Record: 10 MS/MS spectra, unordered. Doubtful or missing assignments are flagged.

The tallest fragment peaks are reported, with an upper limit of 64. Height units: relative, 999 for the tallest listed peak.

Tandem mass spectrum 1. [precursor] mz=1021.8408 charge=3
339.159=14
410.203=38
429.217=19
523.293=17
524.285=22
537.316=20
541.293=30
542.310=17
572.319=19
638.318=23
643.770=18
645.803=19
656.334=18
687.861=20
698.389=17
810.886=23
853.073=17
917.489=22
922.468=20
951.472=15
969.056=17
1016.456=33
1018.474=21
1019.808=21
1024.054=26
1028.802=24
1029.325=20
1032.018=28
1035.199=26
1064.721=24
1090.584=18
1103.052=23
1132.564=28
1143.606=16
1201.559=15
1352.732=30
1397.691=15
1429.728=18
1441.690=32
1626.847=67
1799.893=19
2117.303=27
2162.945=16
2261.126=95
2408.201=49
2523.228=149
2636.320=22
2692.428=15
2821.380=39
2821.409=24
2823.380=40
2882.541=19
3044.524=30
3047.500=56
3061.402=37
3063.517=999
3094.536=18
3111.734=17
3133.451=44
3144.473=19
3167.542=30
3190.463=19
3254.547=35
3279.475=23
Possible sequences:
* ELGGAIDFGAAYVLEQASSHIGN(+0.98)STQATVR | 55%
* ELGGAIDFGAAYVLEQASSHIGNSTQ(+0.98)ATVR | 20%
* something unlisted | 25%
Observed mass: 3062.501 Da
Peak labels, assuming the first: 410.203 [b5-H2O], 523.293 [b6-H2O], 524.285 [y10 2+], 541.293 [b6], 638.318 [b7-H2O], 656.334 [b7], 1429.728 [y14], 1799.893 [y17], 2261.126 [y22], 2408.201 [y23], 2523.228 [y24], 2636.320 [y25], 2821.380 [y28], 3063.517 [parent]

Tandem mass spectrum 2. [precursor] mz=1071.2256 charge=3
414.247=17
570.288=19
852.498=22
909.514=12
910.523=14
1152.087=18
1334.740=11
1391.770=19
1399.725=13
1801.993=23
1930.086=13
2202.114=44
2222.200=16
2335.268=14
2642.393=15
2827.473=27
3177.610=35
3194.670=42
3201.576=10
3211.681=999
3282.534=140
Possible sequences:
* GVN(+0.98)IGGAGSYIYEKPLAEGPQVTGPIEVPAAR | 85%
* something unlisted | 15%
Modified residues: deamidation on N3 | Chemical formula: C144H227N37O46 | Error: -0.3 ppm | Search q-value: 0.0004 | From protein: Cysteine-rich protein 2 (CRIP2, P52943) | Position in protein: 66-97 | Observed mass: 3210.655 Da | Residues the ladder does not order: G1-I4, G5-A7, G8-Y10, Y12-E13, P15-E18, P20-V22, P25-V28, P29-R32
Peak labels: 414.247 [y4], 570.288 [b7], 852.498 [y8], 909.514 [y9], 1152.087 [b23 2+], 1334.740 [y13], 1391.770 [y14], 1399.725 [b28 2+], 1801.993 [y18], 1930.086 [y19], 2202.114 [b22], 2222.200 [y21], 2335.268 [y22], 2642.393 [y25], 2827.473 [y28], 3211.681 [parent]

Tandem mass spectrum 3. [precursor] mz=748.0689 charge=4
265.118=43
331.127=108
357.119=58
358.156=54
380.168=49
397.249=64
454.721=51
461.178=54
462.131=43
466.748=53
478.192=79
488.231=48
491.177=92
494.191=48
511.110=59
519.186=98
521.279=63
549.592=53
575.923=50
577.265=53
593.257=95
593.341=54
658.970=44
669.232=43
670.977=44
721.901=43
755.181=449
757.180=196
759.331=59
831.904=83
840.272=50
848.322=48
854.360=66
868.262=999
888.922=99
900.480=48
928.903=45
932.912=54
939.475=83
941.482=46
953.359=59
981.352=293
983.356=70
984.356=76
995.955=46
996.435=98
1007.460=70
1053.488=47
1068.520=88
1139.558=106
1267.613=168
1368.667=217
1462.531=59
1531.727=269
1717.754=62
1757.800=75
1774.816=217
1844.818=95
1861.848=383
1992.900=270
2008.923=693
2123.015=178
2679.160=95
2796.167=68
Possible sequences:
* C(+119.00)AGC(+57.02)DELIFSNEYTQAENQNWHLK | 85%
* something unlisted | 15%
Modified residues: cysteinylation on C1 and carbamidomethylation on C4 | Chemical formula: C126H185N35O44S3 | Error: -0.4 ppm | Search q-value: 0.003 | From protein: Testin (TES, Q9UGI8) | Position in protein: 301-324 | Observed mass: 2988.246 Da | Residues the ladder does not order: C1-C4, D5-E6, N11-E12, N18-K24
Peak labels: 265.118 [int. YT], 331.127 [int. SNE], 462.131 [int. GC(+57.02)DE], 478.192 [int. FSNE], 494.191 [int. SNEY], 511.110 [b4], 755.181 [b6], 840.272 [a7], 868.262 [b7], 939.475 [y7], 981.352 [b8], 995.955 [y16-H2O 2+], 1068.520 [y8], 1139.558 [y9], 1267.613 [y10], 1368.667 [y11], 1531.727 [y12], 1757.800 [y14-NH3], 1774.816 [y14], 1844.818 [y15-NH3], 1861.848 [y15], 2008.923 [y16], 2679.160 [y22-NH3]

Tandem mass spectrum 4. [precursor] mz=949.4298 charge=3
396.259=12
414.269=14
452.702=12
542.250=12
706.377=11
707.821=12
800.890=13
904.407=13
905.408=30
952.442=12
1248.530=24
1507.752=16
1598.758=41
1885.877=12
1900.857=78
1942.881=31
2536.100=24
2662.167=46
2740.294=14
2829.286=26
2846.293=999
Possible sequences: unknown
Observed mass: 2845.268 Da

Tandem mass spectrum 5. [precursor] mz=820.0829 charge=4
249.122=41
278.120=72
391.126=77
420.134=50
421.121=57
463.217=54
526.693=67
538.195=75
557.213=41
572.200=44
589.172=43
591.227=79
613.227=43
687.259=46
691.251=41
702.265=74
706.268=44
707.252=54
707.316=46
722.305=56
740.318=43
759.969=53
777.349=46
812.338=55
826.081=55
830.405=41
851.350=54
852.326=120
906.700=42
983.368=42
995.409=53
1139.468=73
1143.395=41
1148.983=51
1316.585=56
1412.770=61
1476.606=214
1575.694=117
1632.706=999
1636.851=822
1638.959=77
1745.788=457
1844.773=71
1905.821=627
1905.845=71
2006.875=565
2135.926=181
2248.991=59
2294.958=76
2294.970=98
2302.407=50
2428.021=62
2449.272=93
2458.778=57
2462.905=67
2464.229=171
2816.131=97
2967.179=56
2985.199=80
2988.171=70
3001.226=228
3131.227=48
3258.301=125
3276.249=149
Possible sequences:
* FQ(+0.98)GQTC(+57.02)EMC(+57.02)QTC(+57.02)LGVC(+57.02)AEHKEC(+57.02)VQC(+57.02)R | 60%
* FQGQ(+0.98)TC(+57.02)EMC(+57.02)QTC(+57.02)LGVC(+57.02)AEHKEC(+57.02)VQC(+57.02)R | 35%
From protein: Integrin beta-1 (ITGB1, P05556) | Position in protein: 625-650 | Observed mass: 3276.302 Da
Peak labels, assuming the first: 249.122 [a2], 421.121 [int. C(+57.02)EM], 463.217 [y3], 722.305 [y5], 851.350 [y6], 852.326 [b7], 983.368 [b8], 995.409 [y16-NH3 2+], 1139.468 [y18-NH3 2+], 1143.395 [b9], 1316.585 [y10], 1476.606 [y11], 1575.694 [y12], 1632.706 [y13], 1745.788 [y14], 1905.821 [y15], 2006.875 [y16], 2294.958 [y18], 2816.131 [y22], 3001.226 [y24]

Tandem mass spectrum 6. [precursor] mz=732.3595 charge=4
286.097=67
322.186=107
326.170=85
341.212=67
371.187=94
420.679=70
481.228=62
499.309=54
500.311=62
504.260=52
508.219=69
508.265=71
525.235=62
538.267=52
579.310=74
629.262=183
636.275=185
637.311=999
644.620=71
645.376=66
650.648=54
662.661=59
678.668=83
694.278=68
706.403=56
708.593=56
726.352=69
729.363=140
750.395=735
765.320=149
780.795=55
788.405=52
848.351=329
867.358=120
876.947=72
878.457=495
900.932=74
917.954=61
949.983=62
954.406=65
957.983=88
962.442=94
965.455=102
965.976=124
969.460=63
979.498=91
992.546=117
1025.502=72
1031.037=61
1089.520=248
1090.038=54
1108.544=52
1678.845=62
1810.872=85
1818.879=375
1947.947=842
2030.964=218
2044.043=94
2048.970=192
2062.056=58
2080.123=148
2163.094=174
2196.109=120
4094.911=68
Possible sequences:
* HPN(+0.98)GTQETILLNHTFNETQIEWFR | 98%
Modified residues: deamidation on N3 | Chemical formula: C131H192N36O41 | Error: +1.5 ppm | From protein: Aconitate hydratase, mitochondrial (ACO2, Q99798) | Position in protein: 744-767 | Observed mass: 2925.409 Da | Residues the ladder does not order: H1-T5, L11-N16, F23-R24
Peak labels: 322.186 [y2], 481.228 [b9-H2O 2+], 508.219 [b5], 508.265 [y3], 636.275 [b6], 637.311 [y4], 726.352 [b19 3+], 750.395 [y5], 765.320 [b7], 848.351 [b8-H2O], 878.457 [y6], 900.932 [b16-H2O 2+], 917.954 [y14 2+], 965.455 [b17-H2O 2+], 965.976 [y15-NH3 2+], 979.498 [y7], 1031.037 [y16 2+], 1108.544 [y8], 1818.879 [b16], 1947.947 [b17], 2030.964 [b18-H2O], 2044.043 [y16-NH3], 2048.970 [b18]

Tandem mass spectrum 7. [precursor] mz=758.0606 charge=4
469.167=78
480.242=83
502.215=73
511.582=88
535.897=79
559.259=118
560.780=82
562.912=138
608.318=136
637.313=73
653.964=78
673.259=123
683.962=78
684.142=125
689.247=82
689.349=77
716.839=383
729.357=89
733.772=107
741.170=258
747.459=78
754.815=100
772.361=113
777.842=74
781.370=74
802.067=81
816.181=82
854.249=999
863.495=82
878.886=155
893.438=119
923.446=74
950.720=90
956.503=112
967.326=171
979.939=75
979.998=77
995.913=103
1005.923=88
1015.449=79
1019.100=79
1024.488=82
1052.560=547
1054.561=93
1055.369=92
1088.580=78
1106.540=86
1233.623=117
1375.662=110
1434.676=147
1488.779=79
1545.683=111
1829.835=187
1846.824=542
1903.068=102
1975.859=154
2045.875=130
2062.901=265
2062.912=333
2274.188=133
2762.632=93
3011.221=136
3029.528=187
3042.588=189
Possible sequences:
* C(+119.00)EDC(+57.02)GGLLSEGDNQGC(+57.02)YPLDGHILC(+57.02)K | 35%
* something unlisted | 65%
Observed mass: 3028.213 Da
Peak labels: 608.318 [y10 2+], 684.142 [b5], 716.839 [y12 2+], 741.170 [b6], 772.361 [y13-NH3 2+], 854.249 [b7], 967.326 [b8], 979.939 [y17-NH3 2+], 1052.560 [y9], 1375.662 [y11], 1846.824 [y16], 1975.859 [y17], 2045.875 [y18-NH3], 2062.901 [y18]

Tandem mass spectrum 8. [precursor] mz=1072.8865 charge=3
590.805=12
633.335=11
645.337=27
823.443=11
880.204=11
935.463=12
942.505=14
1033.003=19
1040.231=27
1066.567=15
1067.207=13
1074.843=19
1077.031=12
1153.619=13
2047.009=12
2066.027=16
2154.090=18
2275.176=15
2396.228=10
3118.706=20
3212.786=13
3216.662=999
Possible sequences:
* AHLESLVASRPSPQPLAET(+79.97)PIPSLPEFPR | 25%
* AHLESLVASRPS(+79.97)PQPLAETPIPSLPEFPR | 20%
* something unlisted | 55%
Observed mass: 3215.638 Da
Peak labels, assuming the first: 633.335 [b6-H2O], 645.337 [y5], 823.443 [y15-H3PO4 2+], 942.505 [y8], 1033.003 [b19 2+], 1040.231 [parent-H3PO4 3+], 1067.207 [parent-NH3 3+], 1077.031 [y19 2+], 2047.009 [b19-H2O], 2275.176 [b21], 2396.228 [y21], 3216.662 [parent]

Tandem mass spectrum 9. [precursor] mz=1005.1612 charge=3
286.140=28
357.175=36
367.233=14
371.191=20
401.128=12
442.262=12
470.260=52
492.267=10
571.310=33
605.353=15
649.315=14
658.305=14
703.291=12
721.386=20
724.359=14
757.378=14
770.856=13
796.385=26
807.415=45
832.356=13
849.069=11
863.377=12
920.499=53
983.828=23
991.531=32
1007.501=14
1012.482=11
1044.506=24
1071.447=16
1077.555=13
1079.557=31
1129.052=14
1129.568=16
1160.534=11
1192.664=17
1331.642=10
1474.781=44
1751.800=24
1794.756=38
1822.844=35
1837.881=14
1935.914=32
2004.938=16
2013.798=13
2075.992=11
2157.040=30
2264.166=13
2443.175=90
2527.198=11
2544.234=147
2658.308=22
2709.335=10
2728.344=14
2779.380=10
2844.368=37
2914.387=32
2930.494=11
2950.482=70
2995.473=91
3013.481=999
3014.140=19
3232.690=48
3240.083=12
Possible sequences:
* VADALTN(+0.98)AVAHVDDM(+15.99)PNALSALSDLHAHK | 65%
* VADALTNAVAHVDDM(+15.99)PN(+0.98)ALSALSDLHAHK | 20%
From protein: Hemoglobin subunit alpha (HBA1, P69905) | Position in protein: 63-91 | Observed mass: 3012.462 Da
Peak labels, assuming the first: 286.140 [b3], 357.175 [b4], 371.191 [int. ADAL], 470.260 [b5], 492.267 [y4], 571.310 [b6], 605.353 [y5], 757.378 [b8], 770.856 [b15 2+], 807.415 [y7], 920.499 [y8], 983.828 [parent-CH4SO 3+], 991.531 [y9], 1129.052 [y21 2+], 1751.800 [b17], 1822.844 [b18], 1935.914 [b19], 2004.938 [b20-H2O], 2075.992 [b21-H2O], 2443.175 [y23], 2527.198 [y24-NH3], 2544.234 [y24], 2728.344 [y26], 2779.380 [y27-CH4SO], 2914.387 [y28], 3013.481 [parent]

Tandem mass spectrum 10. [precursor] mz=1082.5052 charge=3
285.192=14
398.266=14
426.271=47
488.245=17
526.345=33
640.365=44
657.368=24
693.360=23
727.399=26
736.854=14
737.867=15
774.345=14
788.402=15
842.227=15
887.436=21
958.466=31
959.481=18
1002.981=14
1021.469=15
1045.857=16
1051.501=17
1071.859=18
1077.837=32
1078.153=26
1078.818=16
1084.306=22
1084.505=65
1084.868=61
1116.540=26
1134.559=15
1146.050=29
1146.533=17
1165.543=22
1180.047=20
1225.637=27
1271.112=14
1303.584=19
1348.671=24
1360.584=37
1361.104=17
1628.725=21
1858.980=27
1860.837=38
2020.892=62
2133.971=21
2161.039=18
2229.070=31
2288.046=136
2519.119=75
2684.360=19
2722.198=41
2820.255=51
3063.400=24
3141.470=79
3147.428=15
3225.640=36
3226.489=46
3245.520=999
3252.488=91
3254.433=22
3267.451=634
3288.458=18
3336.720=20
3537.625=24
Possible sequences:
* ALGALVDSC(+57.02)APGLC(+57.02)P(+15.99)DWDSWDASKPVTNAR | 30%
* something unlisted | 70%
Observed mass: 3244.494 Da
Peak labels: 426.271 [b5], 640.365 [b7], 657.368 [y6], 727.399 [b8], 887.436 [b9], 958.466 [b10], 1180.047 [y21 2+], 1225.637 [b13], 1303.584 [y23 2+], 1361.104 [y24 2+], 1860.837 [y16], 2020.892 [y17], 2133.971 [y18], 2288.046 [y20], 2519.119 [y22], 2820.255 [y25], 3245.520 [parent]

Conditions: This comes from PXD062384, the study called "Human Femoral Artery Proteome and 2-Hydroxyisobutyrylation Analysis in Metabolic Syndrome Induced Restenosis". Taxonomy: Homo sapiens. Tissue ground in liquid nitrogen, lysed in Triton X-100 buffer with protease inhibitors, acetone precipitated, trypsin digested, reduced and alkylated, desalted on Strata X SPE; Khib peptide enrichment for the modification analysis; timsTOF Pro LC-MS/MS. Proteins were subjected to digestion with trypsin. Run on timsTOF Pro. Fragment m/z values are singly charged equivalents where a charge could be assigned, and as recorded otherwise.